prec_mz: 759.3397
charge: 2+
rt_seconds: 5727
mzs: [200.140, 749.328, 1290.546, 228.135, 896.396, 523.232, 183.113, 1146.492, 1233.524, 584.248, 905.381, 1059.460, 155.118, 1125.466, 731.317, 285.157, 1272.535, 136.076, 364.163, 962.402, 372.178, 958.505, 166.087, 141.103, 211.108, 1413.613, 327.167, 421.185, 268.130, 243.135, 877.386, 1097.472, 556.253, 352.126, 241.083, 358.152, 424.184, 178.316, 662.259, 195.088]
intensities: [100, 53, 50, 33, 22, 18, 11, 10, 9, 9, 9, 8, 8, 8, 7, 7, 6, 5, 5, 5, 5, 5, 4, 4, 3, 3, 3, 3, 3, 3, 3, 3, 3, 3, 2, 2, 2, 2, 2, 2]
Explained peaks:
ion	m/z
y1 +F	166.087
y4 +HGY	523.232
y6 +PE	749.328
y7 +F	896.396
y8 +Y	1059.460
y9 +S	1146.492
y10 +S	1233.524
y11 +G	1290.546
b2 +NI	228.135
b3 +G	285.157
y6-H2O	731.317
y11-H2O	1272.535
b2-NH3	211.108
b3-NH3	268.130
a2	200.140
int HG	195.088
int HGY	358.152
int PEH	364.163
int PEHG	421.185
int PEHGY	584.248
Y immonium	136.076
Match: NIGSSYFPEHGYF
Confidence: very strong
Modifications: none | Elemental formula: C72H92N16O21 | Cleavages seen: 8 of 12 | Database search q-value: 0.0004 | Source protein: Multimerin-2 (MMRN2, Q9H8L6) | Position in protein: 850-862 | Organism: Homo sapiens | Specificity: one end was not made by the enzyme | Order not shown by the fragments: N1-I2, P8-E9, H10-Y12

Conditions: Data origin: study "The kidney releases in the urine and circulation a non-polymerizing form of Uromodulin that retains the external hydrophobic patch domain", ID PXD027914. The sample originates from Homo sapiens. Sample conditions: method: Orbitrap Fusion Lumos, chymotrypsin digest, EThcD. Protease used: chymotrypsin. For these spectra the fragmentation method was HCD.